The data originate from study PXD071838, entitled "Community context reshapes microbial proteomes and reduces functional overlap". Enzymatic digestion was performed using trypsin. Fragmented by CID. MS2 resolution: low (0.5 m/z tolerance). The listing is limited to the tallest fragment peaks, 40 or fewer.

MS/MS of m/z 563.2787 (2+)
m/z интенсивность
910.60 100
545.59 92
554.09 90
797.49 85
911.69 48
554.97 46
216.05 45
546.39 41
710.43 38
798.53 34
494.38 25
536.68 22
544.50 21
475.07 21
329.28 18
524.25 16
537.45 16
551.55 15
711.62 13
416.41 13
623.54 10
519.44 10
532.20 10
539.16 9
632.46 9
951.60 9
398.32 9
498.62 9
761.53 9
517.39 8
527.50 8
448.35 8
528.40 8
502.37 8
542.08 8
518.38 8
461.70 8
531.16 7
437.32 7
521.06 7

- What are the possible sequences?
  #1 SQLSSEGYVR 0.99

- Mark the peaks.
  216.05: b2+
329.28: b3+
398.32: b4-H2O+
416.41: b4+
437.32: y3+
494.38: y4+
554.09: parent-H2O++
623.54: y5+
632.46: b6+
710.43: y6+
711.62: y6+ isotope
797.49: y7+
798.53: y7+ isotope
910.60: y8+
911.69: y8+ isotope
951.60: b9+